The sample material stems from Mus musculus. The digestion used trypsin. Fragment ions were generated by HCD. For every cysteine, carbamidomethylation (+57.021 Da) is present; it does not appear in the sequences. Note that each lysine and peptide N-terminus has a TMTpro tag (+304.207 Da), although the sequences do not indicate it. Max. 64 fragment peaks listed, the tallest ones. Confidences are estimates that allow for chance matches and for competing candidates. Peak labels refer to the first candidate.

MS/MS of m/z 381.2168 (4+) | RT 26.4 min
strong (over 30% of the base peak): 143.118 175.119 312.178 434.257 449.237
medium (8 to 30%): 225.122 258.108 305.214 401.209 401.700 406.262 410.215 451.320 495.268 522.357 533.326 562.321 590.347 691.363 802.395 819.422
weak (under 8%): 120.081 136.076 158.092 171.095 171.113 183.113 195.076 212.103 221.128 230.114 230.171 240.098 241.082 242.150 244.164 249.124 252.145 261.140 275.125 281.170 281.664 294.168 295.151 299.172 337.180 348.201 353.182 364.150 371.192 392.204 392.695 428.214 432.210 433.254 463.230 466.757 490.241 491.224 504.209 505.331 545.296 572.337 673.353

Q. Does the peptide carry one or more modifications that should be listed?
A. No, none to report.

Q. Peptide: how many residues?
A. Peptide length = 10 residues.

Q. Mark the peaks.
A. 175.119 (y1), 312.178 (y2), 449.237 (y3), 225.122 (y3^2+), 562.321 (y4), 281.664 (y4^2+), 691.363 (y5), 819.422 (y6), 410.215 (y6^2+), 466.757 (y7^2+), 495.268 (y8^2+), 434.257 (b1), 533.326 (b2), 590.347 (b3), 158.092 (y1-NH3), 294.168 (y2-H2O), 295.151 (y2-NH3), 432.210 (y3-NH3), 545.296 (y4-NH3), 673.353 (y5-H2O), 337.180 (y5-H2O^2+), 802.395 (y6-NH3), 401.209 (y6-H2O^2+), 401.700 (y6-NH3^2+), 572.337 (b3-H2O), 406.262 (a1), 505.331 (a2), 143.118 (internal-GI-CO), 171.113 (internal-GI), 230.114 (internal-QE-CO), 240.098 (internal-QE-H2O), 242.150 (internal-IQ), 258.108 (internal-QE), 275.125 (internal-HH), 299.172 (internal-GIQ), 353.182 (internal-IQE-H2O), 371.192 (internal-IQE), 428.214 (internal-GIQE), 305.214 (intact tag)

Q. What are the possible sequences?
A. EVGIQEIHHR
ID confidence: 99%

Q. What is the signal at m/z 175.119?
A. The peak at m/z 175.119 belongs to y1, i.e. the last residue (R), charge 1+.